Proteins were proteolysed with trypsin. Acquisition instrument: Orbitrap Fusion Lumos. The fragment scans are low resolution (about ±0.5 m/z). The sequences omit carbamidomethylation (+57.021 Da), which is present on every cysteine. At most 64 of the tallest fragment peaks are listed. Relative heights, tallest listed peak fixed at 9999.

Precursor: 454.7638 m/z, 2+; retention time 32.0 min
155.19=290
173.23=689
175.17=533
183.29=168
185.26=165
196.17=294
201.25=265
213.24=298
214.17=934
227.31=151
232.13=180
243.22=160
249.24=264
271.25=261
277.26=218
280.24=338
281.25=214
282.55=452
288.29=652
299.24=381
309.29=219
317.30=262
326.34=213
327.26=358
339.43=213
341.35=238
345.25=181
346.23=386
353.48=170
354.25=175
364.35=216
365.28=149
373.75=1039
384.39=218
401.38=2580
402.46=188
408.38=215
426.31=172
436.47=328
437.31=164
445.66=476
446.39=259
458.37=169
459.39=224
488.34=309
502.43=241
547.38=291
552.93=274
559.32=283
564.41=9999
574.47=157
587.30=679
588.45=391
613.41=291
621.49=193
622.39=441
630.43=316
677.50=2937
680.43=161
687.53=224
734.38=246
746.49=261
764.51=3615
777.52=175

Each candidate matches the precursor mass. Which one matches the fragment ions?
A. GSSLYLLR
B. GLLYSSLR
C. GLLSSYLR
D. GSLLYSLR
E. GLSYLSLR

Selected: A, GSSLYLLR.

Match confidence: 0.99
Ion assignments: 564.41 [y(4)], 764.51 [y(6)], 677.50 [y(5)], 401.38 [y(3)], 373.75 [y(6)-H2O^2+], 214.17 [b(3)-H2O], 288.29 [y(2)], 175.17 [y(1)], 327.26 [b(4)-H2O], 547.38 [y(4)-NH3], 271.25 [y(2)-NH3], 746.49 [y(6)-H2O], 734.38 [b(7)], 384.39 [y(3)-NH3], 402.46 [y(3) 13C], 345.25 [b(4)]